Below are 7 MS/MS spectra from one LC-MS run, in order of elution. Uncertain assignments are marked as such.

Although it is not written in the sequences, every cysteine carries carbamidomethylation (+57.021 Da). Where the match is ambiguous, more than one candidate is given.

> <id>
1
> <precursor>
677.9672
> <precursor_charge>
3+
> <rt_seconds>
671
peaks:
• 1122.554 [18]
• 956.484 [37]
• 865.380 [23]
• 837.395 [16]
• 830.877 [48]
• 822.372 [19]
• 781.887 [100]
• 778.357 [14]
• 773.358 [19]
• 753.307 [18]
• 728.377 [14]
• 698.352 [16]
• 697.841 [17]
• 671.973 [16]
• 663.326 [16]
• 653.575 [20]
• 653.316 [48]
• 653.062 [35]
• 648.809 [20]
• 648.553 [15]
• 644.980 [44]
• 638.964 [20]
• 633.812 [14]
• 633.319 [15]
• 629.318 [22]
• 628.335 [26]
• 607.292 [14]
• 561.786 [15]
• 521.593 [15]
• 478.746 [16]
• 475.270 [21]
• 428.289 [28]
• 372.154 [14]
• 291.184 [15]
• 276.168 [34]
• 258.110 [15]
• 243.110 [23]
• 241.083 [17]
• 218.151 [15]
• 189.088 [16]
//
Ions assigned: 956.48 is y8 | 478.75 is y8++ | 830.88 is y16++ | 243.11 is b3 | 372.15 is b4 | 1122.55 is y10-H3PO4 | 561.79 is y10-H3PO4++ | 633.81 is y12-H3PO4++ | 697.84 is y14-H3PO4++ | 781.89 is y16-H3PO4++
Putative peptide: GGQEPAGAGSPS[+79.9663]PPEDRNTK, 0.85 / GGQEPAGAGS[+79.9663]PSPPEDRNTK, 0.05
Too few site-determining ions to place the modification firmly.

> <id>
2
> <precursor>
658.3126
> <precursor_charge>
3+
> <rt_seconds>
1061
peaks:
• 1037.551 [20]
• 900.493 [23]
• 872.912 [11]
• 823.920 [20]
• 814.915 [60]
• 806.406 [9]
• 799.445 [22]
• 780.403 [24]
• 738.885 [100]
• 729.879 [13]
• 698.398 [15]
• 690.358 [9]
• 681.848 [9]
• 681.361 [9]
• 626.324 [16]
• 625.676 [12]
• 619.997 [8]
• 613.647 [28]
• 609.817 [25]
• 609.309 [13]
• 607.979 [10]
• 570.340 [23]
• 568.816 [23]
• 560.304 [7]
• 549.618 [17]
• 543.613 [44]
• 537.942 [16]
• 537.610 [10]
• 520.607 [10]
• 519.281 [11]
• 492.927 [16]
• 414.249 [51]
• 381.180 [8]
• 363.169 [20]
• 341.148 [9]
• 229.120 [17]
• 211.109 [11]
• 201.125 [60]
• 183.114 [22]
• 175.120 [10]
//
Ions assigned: 175.12 is y1 | 414.25 is y4 | 570.34 is y6 | 698.40 is y7 | 799.45 is y8 | 900.49 is y9 | 1037.55 is y10 | 519.28 is y10++ | 568.82 is y11++ | 626.32 is y12++ | 690.36 is y13++ | 738.89 is y14++ | 872.91 is y16++ | 229.12 is b2 | 560.30 is y11-NH3++ | 681.85 is y13-NH3++ | 729.88 is y14-H2O++ | 780.40 is y15-H3PO4++ | 823.92 is y16-H3PO4++ | 211.11 is b2-H2O | 201.13 is a2 | 341.15 is int PQD
Putative peptide: EVST[+79.9663]PQDVHTTQGVPAAR, 0.95

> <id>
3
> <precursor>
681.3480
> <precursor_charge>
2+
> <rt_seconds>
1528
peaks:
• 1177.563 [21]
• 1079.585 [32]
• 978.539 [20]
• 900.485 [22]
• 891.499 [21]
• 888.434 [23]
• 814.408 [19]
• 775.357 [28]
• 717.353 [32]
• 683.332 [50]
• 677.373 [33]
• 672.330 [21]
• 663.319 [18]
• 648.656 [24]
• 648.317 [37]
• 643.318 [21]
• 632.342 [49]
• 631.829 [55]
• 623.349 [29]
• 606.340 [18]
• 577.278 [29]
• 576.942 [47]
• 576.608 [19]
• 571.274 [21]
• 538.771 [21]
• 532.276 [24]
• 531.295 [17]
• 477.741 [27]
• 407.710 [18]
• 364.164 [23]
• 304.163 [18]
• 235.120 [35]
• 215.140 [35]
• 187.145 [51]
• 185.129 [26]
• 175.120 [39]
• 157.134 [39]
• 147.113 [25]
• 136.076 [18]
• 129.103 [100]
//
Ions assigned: 175.12 is y1 | 775.36 is y6 | 888.43 is y7 | 538.77 is y9++ | 1177.56 is y10 | 185.13 is b2 | 606.34 is y5-H3PO4 | 677.37 is y6-H3PO4 | 891.50 is y8-H3PO4 | 978.54 is y9-H3PO4 | 1079.59 is y10-H3PO4 | 157.13 is a2 | 672.33 is parent-H2O++
Putative peptide: AITSTLAS[+79.9663]SFKR, 0.50 / AITSTLASS[+79.9663]FKR, 0.50
Too few site-determining ions to place the modification firmly.

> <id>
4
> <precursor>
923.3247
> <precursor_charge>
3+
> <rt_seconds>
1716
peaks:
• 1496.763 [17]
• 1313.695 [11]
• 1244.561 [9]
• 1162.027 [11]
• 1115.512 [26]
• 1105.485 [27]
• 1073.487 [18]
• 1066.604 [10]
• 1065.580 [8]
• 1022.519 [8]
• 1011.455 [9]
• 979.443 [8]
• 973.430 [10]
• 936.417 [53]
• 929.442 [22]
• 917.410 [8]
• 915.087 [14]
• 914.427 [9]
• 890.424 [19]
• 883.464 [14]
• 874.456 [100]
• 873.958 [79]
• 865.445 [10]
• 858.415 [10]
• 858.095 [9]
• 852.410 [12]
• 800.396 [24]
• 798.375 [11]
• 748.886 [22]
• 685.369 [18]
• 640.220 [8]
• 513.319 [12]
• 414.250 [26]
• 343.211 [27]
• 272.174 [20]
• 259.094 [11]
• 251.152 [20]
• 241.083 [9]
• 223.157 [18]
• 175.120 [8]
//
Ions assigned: 175.12 is y1 | 343.21 is y3 | 414.25 is y4 | 513.32 is y5 | 685.37 is y7 | 800.40 is y8 | 929.44 is y9 | 1115.51 is y11 | 1244.56 is y12
Putative peptide: EHYS[+79.9663]DS[+79.9663]EEEEEEGEEDGDVAPAR, 0.50 / EHY[+79.9663]S[+79.9663]DSEEEEEEGEEDGDVAPAR, 0.20 / EHY[+79.9663]SDS[+79.9663]EEEEEEGEEDGDVAPAR, 0.15
Too few site-determining ions to place the modification firmly.

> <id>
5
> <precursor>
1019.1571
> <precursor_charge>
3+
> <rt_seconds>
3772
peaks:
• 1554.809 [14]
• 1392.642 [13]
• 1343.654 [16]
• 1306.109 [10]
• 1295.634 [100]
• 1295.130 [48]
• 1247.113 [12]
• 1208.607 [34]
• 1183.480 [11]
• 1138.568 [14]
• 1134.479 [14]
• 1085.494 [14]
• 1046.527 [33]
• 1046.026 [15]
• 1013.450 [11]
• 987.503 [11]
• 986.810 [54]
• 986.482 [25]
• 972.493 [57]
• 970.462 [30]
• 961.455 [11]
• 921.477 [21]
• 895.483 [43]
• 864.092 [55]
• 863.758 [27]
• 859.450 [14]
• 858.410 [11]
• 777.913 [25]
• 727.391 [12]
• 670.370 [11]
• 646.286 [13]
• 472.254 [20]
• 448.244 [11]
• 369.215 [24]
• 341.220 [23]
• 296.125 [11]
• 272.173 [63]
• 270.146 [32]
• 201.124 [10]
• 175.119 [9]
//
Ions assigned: 175.12 is y1 | 472.25 is y4 | 1554.81 is y14 | 777.91 is y14++ | 859.45 is y15++ | 972.49 is y17++ | 1046.03 is y18++ | 1138.57 is y20++ | 1295.13 is y23++ | 201.12 is b2 | 270.15 is b3-H3PO4 | 369.22 is b4-H3PO4 | 986.48 is parent-H3PO4+++ | 646.29 is int PSEGQF | 986.81 is parent-H3PO4+++ isotope | 1046.53 is y18++ isotope | 1295.63 is y23++ isotope
Putative peptide: TVS[+79.9663]VPSEGQFPEYPQEGTTKLEVPAER, 0.75 / T[+79.9663]VSVPSEGQFPEYPQEGTTKLEVPAER, 0.10
Too few site-determining ions to place the modification firmly.

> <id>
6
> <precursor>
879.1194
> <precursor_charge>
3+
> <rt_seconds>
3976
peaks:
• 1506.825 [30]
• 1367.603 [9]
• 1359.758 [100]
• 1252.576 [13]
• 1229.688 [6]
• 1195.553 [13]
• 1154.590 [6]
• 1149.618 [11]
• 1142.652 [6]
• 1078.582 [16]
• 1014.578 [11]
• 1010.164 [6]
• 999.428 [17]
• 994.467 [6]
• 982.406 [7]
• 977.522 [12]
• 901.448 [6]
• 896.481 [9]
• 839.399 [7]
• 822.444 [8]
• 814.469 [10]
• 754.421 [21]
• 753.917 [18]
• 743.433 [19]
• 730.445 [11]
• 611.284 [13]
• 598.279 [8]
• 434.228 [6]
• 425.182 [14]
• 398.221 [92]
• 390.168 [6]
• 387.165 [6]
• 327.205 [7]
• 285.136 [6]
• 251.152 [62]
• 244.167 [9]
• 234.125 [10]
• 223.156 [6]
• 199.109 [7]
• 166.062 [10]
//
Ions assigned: 730.45 is y8 | 1014.58 is y11 | 1142.65 is y13 | 1229.69 is y14 | 822.44 is y19-NH3++ | 1154.59 is y25-H2O++
Putative peptide: T[+79.9663]KEQASHLGGAVFSGAGNIAAATGLVK, 0.45 / TKEQAS[+79.9663]HLGGAVFSGAGNIAAATGLVK, 0.15
Too few site-determining ions to place the modification firmly.
Likely interfering peptide: IHFPLATYAPVISAEK (2+), giving 251.15 is b2 | 398.22 is b3 | 434.23 is y4 | 743.43 is y7 | 814.47 is y8 | 1078.58 is y10 | 1149.62 is y11 | 1359.76 is y13 | 1506.83 is y14

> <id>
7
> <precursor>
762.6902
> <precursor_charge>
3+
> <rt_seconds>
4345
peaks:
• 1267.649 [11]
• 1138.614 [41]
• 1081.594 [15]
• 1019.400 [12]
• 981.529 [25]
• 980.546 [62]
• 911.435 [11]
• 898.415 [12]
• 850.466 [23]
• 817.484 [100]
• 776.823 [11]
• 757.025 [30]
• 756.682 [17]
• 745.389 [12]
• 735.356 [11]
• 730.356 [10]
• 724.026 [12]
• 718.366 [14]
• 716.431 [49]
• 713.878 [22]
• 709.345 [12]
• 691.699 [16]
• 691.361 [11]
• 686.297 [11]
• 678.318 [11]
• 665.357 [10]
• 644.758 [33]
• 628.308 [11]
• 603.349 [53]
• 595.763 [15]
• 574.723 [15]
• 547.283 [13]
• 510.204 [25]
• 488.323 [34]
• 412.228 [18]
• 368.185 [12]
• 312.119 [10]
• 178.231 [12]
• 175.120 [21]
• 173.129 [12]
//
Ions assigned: 175.12 is y1 | 488.32 is y4 | 603.35 is y5 | 716.43 is y6 | 817.48 is y7 | 980.55 is y8 | 1081.59 is y9 | 1138.61 is y10 | 1267.65 is y11 | 1019.40 is b8 | 510.20 is b8++ | 574.72 is b9++ | 718.37 is y13-H2O++ | 735.36 is b6-H3PO4 | 368.19 is b6-H3PO4++ | 644.76 is b11-H2O++ | 686.30 is b12-H3PO4++ | 756.68 is parent-H2O+++
Putative peptide: KRTS[+79.9663]S[+79.9663]IADEGTYTLDSILR, 0.55 / KRT[+79.9663]SS[+79.9663]IADEGTYTLDSILR, 0.20 / KRT[+79.9663]S[+79.9663]SIADEGTYTLDSILR, 0.20
Too few site-determining ions to place the modification firmly.

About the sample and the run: The sample derives from Mus musculus. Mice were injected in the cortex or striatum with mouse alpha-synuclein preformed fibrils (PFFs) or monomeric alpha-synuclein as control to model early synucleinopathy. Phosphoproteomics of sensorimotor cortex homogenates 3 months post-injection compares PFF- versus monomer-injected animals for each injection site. Recorded for this sample: strain: C57; material: sensorimotor cortex homogenate; treatment: alpha-synuclein preformed fibrils; time: 3 months post-injection; extract: phosphopeptide enrichment (PolyMAC). The protein sample was treated with trypsin for digestion. Acquisition details: instrument Orbitrap Fusion Lumos, fragmentation HCD.